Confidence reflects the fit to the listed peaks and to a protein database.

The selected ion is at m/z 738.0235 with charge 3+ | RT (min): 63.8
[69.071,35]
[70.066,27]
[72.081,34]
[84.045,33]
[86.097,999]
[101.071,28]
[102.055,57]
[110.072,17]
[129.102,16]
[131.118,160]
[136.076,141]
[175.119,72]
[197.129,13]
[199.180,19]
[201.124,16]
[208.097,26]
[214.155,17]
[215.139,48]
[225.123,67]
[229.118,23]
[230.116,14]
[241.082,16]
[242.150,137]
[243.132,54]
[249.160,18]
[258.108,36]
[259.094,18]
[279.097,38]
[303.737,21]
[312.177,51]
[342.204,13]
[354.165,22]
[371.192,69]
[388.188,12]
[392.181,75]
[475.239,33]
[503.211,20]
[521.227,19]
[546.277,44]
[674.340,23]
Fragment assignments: 175.119 y1 +R, 312.177 y2 +H, 475.239 y3 +Y, 546.277 y4 +A, 674.340 y5 +Q, 242.150 b2 +IQ, 371.192 b3 +E, 225.123 b2-NH3, 354.165 b3-NH3, 214.155 a2, 201.124 int DL-CO, 215.139 int EL-CO, 229.118 int DL, 241.082 int EE-H2O, 243.132 int EL, 258.108 int QE, 259.094 int EE, 279.097 int YD, 342.204 int DLL, 392.181 int LYD, 521.227 int ELYD, 84.045 imm. E-H2O, 86.097 imm. L/I, 101.071 imm. Q, 102.055 imm. E, 110.072 imm. H, 136.076 imm. Y
Peptide call: IQELYDLLEEEYQAYHR
Estimated confidence: 0.90
Modifications: none; Error: +0.1 ppm; Backbone bonds with an ion: 7 of 16; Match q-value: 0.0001; Neutral mass: 2211.049 Da

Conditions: Sample: Fructobacillus tropaeoli. Sample details: strain: CRL 2034; material: cell-free extract; medium: MRSf; time: 24 h growth; extract: size-exclusion chromatography selenium peak fraction, trypsin digest. Enzymatic digestion was performed using trypsin. The instrument was Q Exactive HF, and the fragmentation method was HCD.